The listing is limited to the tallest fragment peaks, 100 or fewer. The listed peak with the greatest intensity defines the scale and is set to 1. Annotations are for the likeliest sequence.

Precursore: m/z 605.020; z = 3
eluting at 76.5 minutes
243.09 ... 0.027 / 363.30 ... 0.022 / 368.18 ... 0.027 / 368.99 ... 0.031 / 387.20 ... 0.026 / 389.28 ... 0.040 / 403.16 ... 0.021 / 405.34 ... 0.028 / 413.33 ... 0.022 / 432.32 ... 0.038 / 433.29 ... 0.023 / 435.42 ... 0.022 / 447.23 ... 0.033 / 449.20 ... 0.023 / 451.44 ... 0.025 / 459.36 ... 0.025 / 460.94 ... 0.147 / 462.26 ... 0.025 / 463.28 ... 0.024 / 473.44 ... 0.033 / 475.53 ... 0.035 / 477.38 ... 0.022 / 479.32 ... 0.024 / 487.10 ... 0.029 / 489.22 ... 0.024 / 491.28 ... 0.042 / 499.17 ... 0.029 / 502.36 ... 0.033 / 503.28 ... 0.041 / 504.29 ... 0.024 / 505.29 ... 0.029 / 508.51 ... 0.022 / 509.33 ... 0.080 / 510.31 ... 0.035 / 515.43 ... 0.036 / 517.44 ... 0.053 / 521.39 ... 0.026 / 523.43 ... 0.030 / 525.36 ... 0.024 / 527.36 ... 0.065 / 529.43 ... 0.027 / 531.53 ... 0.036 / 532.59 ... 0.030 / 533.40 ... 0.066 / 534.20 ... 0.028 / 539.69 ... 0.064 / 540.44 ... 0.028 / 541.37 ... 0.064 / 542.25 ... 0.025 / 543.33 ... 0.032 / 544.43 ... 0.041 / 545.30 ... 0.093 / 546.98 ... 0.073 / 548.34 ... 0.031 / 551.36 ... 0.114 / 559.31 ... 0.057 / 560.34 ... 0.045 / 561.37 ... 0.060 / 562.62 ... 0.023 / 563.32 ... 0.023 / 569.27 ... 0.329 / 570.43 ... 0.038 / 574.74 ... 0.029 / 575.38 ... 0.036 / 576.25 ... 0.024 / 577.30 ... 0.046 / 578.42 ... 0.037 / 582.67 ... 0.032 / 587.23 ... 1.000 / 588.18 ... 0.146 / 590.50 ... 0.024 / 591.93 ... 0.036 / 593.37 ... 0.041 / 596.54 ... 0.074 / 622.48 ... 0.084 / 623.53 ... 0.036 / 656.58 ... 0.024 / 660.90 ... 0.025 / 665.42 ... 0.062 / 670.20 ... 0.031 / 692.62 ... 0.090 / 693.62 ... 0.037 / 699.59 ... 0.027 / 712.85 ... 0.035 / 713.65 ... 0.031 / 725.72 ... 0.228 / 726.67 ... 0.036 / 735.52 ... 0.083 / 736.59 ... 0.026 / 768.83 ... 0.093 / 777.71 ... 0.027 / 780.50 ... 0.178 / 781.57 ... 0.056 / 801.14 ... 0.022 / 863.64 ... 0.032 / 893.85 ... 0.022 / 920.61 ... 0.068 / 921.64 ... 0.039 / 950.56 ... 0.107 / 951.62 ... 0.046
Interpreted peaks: 389.28 (y(3) +EIK) | 502.36 (y(4) +L) | 665.42 (y(5) +Y) | 780.50 (y(6) +D) | 950.56 (y(8) +GI) | 509.33 (b(5)) | 622.48 (b(6) +I) | 735.52 (b(7) +L) | 863.64 (b(8) +Q) | 920.61 (b(9) +G) | 460.94 (b(9)²⁺) | 587.23 (y(10)-H2O²⁺) | 510.31 (b(5) isotope) | 623.53 (b(6) isotope) | 736.59 (b(7) isotope) | 781.57 (y(6) isotope) | 921.64 (b(9) isotope) | 951.62 (y(8) isotope)
Leading candidate: NPLAIILQGIDYLEIK
How sure: near certain
Mods: none; Formula: C85H141N19O24; Order taken from the database: N1-I5, E14-K16

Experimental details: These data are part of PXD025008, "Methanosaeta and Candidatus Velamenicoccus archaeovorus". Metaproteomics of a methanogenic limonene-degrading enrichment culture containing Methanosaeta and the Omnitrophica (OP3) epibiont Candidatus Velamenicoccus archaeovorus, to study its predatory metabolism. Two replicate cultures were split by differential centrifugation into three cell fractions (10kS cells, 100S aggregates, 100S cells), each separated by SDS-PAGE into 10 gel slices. Proteolysis: trypsin. Instrument and fragmentation method: LTQ Orbitrap Velos, CID. Expect fragment mass errors of up to 0.5 m/z.